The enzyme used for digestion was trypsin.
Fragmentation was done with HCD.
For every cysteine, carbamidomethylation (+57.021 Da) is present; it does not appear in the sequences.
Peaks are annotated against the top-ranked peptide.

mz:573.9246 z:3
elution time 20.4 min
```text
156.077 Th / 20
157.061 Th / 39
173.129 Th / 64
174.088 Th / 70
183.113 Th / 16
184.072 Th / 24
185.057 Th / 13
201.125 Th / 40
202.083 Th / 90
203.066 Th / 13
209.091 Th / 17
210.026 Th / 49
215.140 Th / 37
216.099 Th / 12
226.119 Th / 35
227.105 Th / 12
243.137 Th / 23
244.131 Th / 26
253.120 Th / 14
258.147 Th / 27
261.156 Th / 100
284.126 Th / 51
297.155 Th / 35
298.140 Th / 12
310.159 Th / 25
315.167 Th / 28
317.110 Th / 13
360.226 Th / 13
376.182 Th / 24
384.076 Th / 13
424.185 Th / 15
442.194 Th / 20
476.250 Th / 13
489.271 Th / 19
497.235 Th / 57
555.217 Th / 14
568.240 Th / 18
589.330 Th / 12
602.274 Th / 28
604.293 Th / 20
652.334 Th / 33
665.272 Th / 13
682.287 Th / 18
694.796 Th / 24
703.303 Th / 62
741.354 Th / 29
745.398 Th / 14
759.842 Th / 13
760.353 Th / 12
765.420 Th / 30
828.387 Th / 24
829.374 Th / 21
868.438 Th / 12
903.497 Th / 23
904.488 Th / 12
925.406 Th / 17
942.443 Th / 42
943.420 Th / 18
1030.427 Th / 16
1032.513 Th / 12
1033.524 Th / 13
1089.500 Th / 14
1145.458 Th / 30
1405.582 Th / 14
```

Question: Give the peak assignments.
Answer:
261.156  y2
376.182  y3
489.271  y4
604.293  y5
741.354  y6
828.387  y7
1089.500  y9
602.274  y10^2
703.303  y12^2
759.842  y13^2
202.083  b2
315.167  b3
244.131  y2-NH3
925.406  y8-NH3
694.796  y12-NH3^2
184.072  b2-H2O
185.057  b2-NH3
297.155  b3-H2O
298.140  b3-NH3
174.088  a2
173.129  internal-SI-CO
183.113  internal-SI-H2O
201.125  internal-SI
203.066  internal-SD
317.110  internal-SDN

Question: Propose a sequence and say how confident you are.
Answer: NSISDNFNSHDIDNK (prob. 0.99)

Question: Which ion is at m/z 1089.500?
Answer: m/z 1089.500, ion y9, the last 9 residues (FNSHDIDNK), charge 1+.

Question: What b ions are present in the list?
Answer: b2 and b3.

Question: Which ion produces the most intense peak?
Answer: m/z 261.156 = y2; the last 2 residues (NK), charge 1+.